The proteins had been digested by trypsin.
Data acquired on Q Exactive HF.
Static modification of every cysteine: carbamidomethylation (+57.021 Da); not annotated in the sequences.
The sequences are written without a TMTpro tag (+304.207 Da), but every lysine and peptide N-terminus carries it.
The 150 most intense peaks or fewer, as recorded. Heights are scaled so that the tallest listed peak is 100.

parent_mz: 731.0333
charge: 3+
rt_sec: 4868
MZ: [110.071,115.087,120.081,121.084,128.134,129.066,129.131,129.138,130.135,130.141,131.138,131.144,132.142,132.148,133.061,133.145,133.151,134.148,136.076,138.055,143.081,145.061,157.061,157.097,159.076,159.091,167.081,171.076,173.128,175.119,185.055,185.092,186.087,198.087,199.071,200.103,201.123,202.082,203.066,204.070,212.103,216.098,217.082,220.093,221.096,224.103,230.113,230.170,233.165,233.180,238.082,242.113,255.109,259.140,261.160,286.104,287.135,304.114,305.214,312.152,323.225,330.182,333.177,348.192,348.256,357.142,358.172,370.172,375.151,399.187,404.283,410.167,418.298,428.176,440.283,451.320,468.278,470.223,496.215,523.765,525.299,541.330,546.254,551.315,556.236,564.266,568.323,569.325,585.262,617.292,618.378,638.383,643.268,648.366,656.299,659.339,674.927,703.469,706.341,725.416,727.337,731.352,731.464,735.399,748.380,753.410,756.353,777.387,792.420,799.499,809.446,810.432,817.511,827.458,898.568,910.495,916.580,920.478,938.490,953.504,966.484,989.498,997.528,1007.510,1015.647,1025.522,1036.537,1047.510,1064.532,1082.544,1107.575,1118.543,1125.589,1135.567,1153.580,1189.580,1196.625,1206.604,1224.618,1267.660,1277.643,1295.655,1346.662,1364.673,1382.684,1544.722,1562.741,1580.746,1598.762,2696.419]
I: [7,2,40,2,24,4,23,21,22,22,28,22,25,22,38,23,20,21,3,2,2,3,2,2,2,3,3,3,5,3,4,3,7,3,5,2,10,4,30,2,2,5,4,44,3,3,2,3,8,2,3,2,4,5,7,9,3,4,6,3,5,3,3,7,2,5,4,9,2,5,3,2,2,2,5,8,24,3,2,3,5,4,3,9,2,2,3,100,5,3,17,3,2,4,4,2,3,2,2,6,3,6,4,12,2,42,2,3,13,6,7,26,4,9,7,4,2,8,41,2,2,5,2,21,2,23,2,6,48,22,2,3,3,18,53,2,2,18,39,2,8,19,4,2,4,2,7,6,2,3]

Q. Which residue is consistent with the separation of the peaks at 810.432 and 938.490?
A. Observed 128.058, residue mass 128.059, matched to glutamine (Q).

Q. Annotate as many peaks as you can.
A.
  220.093 y2
  333.177 y3
  468.278 b1
  569.325 b2
  753.410 b4
  810.432 b5
  938.490 b6
  1025.522 b7
  1082.544 b8
  1153.580 b9
  1224.618 b10
  1295.655 b11
  1382.684 b12
  1598.762 b14
  202.082 y2-H2O
  203.066 y2-NH3
  551.315 b2-H2O
  648.366 b3-H2O
  735.399 b4-H2O
  792.420 b5-H2O
  920.478 b6-H2O
  1007.510 b7-H2O
  1064.532 b8-H2O
  1135.567 b9-H2O
  1206.604 b10-H2O
  1277.643 b11-H2O
  1364.673 b12-H2O
  1580.746 b14-H2O
  440.283 a1
  541.330 a2
  638.383 a3
  725.416 a4
  910.495 a6
  997.528 a7
  1125.589 a9
  1196.625 a10
  1267.660 a11
  115.087 AA-CO internal
  129.066 GA internal
  143.081 AA internal
  145.061 SG internal
  157.097 PS-CO internal
  159.076 AS internal
  167.081 PS-H2O internal
  173.128 SL-CO internal
  185.092 PS internal
  186.087 GQ internal
  198.087 QS-H2O internal
  199.071 SE-H2O internal
  200.103 GAA internal
  201.123 SL internal
  212.103 AAS-H2O internal
  216.098 QS internal
  217.082 SE internal
  224.103 PSG-H2O internal
  230.113 AAS internal
  233.165 LF-CO internal
  242.113 PSG internal
  261.160 LF internal
  286.104 SES-H2O internal
  287.135 SGAA internal
  304.114 SES internal
  330.182 SLF-H2O internal
  348.192 SLF internal
  370.172 PSGQ internal
  375.151 ASES internal
  120.081 imm F
  136.076 imm Y
  305.214 whole tag
  128.134 reporter ion
  129.131 reporter ion
  129.138 reporter ion
  130.135 reporter ion
  130.141 reporter ion
  131.138 reporter ion
  131.144 reporter ion
  132.142 reporter ion
  132.148 reporter ion
  133.145 reporter ion
  133.151 reporter ion
  134.148 reporter ion
  121.084 imm F 13C
  204.070 y2-NH3 13C
  221.096 y2 13C

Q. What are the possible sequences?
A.
- YTPSGQSGAAASESLFISN	0.99